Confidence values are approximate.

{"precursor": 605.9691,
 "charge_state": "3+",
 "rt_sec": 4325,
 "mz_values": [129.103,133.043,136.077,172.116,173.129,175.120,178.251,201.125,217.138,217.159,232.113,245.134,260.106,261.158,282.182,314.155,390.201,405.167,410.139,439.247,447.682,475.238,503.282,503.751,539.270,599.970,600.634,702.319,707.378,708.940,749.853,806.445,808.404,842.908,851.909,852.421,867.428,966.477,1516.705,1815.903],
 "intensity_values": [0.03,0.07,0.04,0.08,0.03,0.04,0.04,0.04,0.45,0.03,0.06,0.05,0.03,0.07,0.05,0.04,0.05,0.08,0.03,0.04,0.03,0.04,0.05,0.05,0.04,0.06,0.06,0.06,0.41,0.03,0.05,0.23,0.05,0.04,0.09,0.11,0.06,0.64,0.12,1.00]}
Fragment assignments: 136.077 = immonium Y, 173.129 = a2, 175.120 = y1, 201.125 = b2, 282.182 = b3-H2O, 599.970 = p-H2O(3+), 702.319 = y13(2+), 749.853 = y14-H2O(2+), 808.404 = y15(2+), 842.908 = y16-H2O(2+), 851.909 = y16(2+), 867.428 = y8, 1516.705 = y14, 1815.903 = p
Matches:
#1 LSVILVGNDGASQSYVR plus a calcium ion in place of two protons (+37.947 Da), site not determined [0.40]
Neutral mass: 1814.885 Da

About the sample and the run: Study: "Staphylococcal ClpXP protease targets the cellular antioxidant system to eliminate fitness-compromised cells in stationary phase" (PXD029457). Origin (species): Staphylococcus aureus. Proteins were digested with trypsin. Source instrument: Orbitrap Fusion Lumos.